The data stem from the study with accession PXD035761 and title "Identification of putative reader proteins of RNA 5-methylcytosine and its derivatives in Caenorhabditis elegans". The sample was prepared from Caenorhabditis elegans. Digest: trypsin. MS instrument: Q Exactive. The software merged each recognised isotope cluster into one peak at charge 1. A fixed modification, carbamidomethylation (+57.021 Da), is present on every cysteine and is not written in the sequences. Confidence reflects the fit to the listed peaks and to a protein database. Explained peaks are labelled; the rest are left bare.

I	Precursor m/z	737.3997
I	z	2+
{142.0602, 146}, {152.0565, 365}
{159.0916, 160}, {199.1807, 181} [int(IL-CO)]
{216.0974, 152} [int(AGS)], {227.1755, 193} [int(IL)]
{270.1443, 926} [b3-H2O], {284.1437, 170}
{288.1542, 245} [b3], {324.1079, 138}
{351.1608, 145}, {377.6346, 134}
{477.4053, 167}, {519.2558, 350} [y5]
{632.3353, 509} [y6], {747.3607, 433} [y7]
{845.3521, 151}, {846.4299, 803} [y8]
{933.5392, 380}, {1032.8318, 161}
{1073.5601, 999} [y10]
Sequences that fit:
* SSILNLVDLAGSER (90%)
Modified residues: none | Theoretical neutral mass: 1472.7835 Da | Share of listed intensity explained: 69% | Bond coverage: 6 of 13 | Measured neutral mass: 1472.785 Da | Residues whose order the peaks leave open: S1-I3, N5-L6, A10-R14